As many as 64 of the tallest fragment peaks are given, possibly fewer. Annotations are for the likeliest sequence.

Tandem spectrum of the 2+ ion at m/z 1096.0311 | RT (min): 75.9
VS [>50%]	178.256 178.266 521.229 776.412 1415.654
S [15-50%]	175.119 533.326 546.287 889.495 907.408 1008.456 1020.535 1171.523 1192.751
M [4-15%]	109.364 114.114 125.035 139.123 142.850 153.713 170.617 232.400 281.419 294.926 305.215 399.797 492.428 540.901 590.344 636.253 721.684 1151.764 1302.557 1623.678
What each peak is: {"y1 +R": 175.119, "y3 +C[+57.0215]W": 521.229, "y4 +D": 636.253, "y7 +GTL": 907.408, "y8 +T": 1008.456, "y9 +Y": 1171.523, "y10 +M": 1302.557, "y11 +I": 1415.654, "b1 +[+304.2071]-K[+100.0160]": 533.326, "b2 +G": 590.344, "b4 +AD": 776.412, "b5 +I": 889.495, "b6 +M": 1020.535, "cleaved tag": 305.215}
Proposed peptides:
- [+304.2071]-K[+100.0160]GADIMYTGTLDC[+57.0215]WR	90%
Modifications: a TMTpro tag on the N-terminus, succinylation on K1 and carbamidomethylation on C13; Precursor mass error: +3.0 ppm; Backbone bonds with an ion: 10 of 14; Measured neutral mass: 2190.048 Da; Order not shown by the fragments: A3-D4, G9-L11, C13-W14

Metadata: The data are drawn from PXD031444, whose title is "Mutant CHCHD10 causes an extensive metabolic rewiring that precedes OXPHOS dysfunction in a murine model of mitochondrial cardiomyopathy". Species: Mus musculus. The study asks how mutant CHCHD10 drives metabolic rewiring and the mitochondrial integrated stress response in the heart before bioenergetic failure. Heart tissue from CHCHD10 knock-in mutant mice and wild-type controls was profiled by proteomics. Experimental condition: material: heart. Enzyme: trypsin. The measurements used Orbitrap Fusion Lumos as the mass spectrometer and HCD for fragmentation.